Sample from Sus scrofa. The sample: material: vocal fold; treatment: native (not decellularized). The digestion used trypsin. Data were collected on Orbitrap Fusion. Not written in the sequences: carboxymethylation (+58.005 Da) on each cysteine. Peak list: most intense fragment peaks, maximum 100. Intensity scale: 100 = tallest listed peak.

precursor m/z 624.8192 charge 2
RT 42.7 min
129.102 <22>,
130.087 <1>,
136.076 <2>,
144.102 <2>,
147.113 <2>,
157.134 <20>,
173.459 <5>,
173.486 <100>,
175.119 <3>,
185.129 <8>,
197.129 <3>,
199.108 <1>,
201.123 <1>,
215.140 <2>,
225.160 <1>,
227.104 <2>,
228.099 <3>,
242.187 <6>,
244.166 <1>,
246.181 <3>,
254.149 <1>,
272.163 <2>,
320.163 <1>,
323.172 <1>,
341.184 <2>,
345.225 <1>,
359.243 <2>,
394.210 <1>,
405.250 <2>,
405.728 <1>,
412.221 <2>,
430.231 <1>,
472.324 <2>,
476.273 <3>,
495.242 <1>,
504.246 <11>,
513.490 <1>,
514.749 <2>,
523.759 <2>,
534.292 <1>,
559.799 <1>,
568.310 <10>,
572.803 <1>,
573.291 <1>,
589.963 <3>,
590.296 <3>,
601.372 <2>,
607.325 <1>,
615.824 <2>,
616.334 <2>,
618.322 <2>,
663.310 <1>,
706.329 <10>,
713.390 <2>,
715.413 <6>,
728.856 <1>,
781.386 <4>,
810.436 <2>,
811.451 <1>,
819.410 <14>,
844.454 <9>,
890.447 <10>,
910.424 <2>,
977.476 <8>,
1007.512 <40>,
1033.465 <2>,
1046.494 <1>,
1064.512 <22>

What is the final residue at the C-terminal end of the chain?
Lysine, symbol K.

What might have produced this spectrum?
#1 ALSSALDDTEVK	near certain

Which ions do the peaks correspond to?
y1-H2O 129.10, y1-NH3 130.09, y1 147.11, a2 157.13, b2 185.13, a3 244.17, y2 246.18, b3-H2O 254.15, b3 272.16, b4-H2O 341.18, b5-H2O 412.22, b5 430.23, y4 476.27, y10-H2O²⁺ 523.76, y5-H2O 573.29, y6 706.33, y7 819.41, y8 890.45, y9 977.48, y10-H2O 1046.49, y10 1064.51
Probable second peptide in the scan: LKYENELALR (2+, m/z 624.85): y1 175.12, b2 242.19, y3 359.24, b3 405.25, y4 472.32, b4 534.29, y5 601.37, y6 715.41, y7 844.45, y8 1007.51